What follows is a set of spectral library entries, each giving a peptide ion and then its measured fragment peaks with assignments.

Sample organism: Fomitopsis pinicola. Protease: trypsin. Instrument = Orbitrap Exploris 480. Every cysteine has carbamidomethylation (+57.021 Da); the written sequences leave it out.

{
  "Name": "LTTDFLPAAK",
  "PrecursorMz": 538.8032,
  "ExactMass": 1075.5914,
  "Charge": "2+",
  "MZ": [120.081,129.102,136.076,142.124,146.447,147.112,155.118,158.092,159.091,165.266,173.129,175.119,187.144,191.120,197.129,201.123,207.113,215.138,218.149,219.150,226.551,235.108,262.152,301.061,304.128,322.140,330.181,333.189,348.193,364.150,386.242,393.193,417.032,461.854,464.249,479.227,496.251,536.291,643.319,646.396,693.379,699.355,738.470,740.226,756.405,761.416,762.416,825.422,843.437,853.412,862.469,963.510,1007.507],
  "height": [0.36,0.09,1.00,0.08,0.04,0.07,0.04,0.06,0.05,0.03,0.16,0.20,0.18,0.04,0.05,0.08,0.86,0.09,0.05,0.05,0.75,0.25,0.04,0.07,0.22,0.11,0.05,0.11,0.08,0.04,0.28,0.04,0.06,0.04,0.08,0.06,0.40,0.05,0.65,0.05,0.07,0.04,0.05,0.04,0.23,0.05,0.05,0.06,0.99,0.04,0.13,0.06,0.05],
  "assignment": ["imm F","y1-H2O","","","","y1","","","","","","","a2","","b2-H2O","y2-NH3","","b2","y2","","","","","","","","","","","","y4","","","","","","","","","y6","","","","","","y7","","","","","y8","y9",""]
}
Est. probability: 0.99

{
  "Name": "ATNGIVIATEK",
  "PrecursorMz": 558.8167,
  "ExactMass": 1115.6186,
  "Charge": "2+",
  "MZ": [126.794,127.086,129.102,136.076,142.113,145.097,147.112,155.081,172.072,173.092,174.578,175.119,185.165,189.530,190.131,216.101,226.541,226.573,240.132,257.086,270.182,285.156,341.183,344.157,351.172,377.202,448.241,561.319,660.393,773.478,830.497,915.499,916.484,918.480,944.540],
  "height": [0.08,0.14,0.23,0.09,0.08,0.46,0.19,0.13,0.14,0.37,0.08,0.24,0.10,0.08,0.07,0.08,1.00,0.22,0.09,0.11,0.09,0.15,0.13,0.09,0.08,0.22,0.37,0.34,0.91,0.10,0.30,0.11,0.15,0.10,0.29],
  "assignment": ["","","y1-H2O","","","a2","y1","b2-H2O","internal-NG","b2","","","","","","","","","","","internal-GIV","internal-NGI","","b4","","y3","y4","y5","y6","y7","y8","","","","y9"]
}
Est. probability: 0.99

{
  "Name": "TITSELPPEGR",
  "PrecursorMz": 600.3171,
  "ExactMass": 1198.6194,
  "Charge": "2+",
  "MZ": [120.081,129.102,130.087,136.075,147.113,157.097,159.113,175.120,186.123,187.145,204.137,215.140,226.551,231.097,244.165,272.170,331.198,341.185,410.242,428.252,527.322,528.279,555.286,556.296,666.822,668.372,698.821,798.872,856.900,874.428,884.441,985.486,1017.534],
  "height": [0.12,0.30,0.11,0.52,0.10,0.13,0.10,0.11,0.09,0.52,0.15,0.20,1.00,0.11,0.46,0.09,0.14,0.13,0.11,0.25,0.19,0.17,0.53,0.09,0.10,0.13,0.10,0.10,0.09,0.12,0.14,0.39,0.10],
  "assignment": ["","","","","","","","y1","","a2","","b2","","","","","","","","","","","y5","","","y6","","","","","y8","y9",""]
}
Est. probability: 0.99

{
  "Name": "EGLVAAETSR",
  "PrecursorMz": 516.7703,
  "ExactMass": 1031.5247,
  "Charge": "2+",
  "MZ": [120.081,127.275,129.102,130.086,136.076,147.112,158.964,159.112,166.061,171.113,171.971,174.497,175.120,187.071,221.026,223.155,226.532,226.564,233.456,234.120,234.146,243.133,245.077,251.150,254.149,258.109,272.160,274.187,300.157,308.921,309.919,327.929,353.219,387.150,403.850,403.910,421.914,422.871,492.242,563.278,634.313,675.860,730.451,733.384,784.361,933.480],
  "height": [0.23,0.11,0.45,0.21,0.38,0.24,0.22,0.14,0.18,0.25,0.12,0.12,0.49,0.22,0.11,0.21,0.46,0.75,0.11,0.12,0.19,0.16,0.34,0.29,0.12,0.32,0.13,0.78,0.26,0.13,0.15,0.23,0.11,0.11,0.21,0.22,0.15,0.14,0.19,0.63,1.00,0.14,0.14,0.45,0.12,0.11],
  "assignment": ["","","","","","","","","","","","","y1","b2","","","","","","","","","","","","","a3","","b3","","","","","","","","","","y4","y5","y6","","","y7","",""]
}
Est. probability: 0.99